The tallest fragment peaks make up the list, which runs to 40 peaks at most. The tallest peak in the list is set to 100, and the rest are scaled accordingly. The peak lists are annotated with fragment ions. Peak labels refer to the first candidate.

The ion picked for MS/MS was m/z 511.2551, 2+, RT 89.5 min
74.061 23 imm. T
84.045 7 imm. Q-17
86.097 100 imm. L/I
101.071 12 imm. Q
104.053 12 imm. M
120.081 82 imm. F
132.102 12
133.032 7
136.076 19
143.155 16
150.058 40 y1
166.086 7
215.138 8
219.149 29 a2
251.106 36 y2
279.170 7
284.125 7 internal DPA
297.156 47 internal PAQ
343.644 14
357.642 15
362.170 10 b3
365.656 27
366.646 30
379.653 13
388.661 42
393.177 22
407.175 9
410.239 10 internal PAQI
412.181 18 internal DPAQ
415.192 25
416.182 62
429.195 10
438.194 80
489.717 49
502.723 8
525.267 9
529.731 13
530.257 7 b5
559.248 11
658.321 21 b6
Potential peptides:
* FVDPAQITM | 99%
Molecular formula: C46H72N10O14S; Mass error: +0.6 ppm; Intensity explained: 47%; Bond coverage: 5 of 8; From protein: Ribonucleoside-diphosphate reductase large subunit (RRM1, P23921); Measured neutral mass: 1020.496 Da; Order taken from the database: F1-D3, P4-A5

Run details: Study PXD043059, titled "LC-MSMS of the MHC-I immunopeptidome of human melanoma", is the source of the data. This one is from Homo sapiens. Sample details: extract: MHC class I immunoprecipitated peptides. Sample preparation did not include digestion with a protease. Acquired on orbitrap.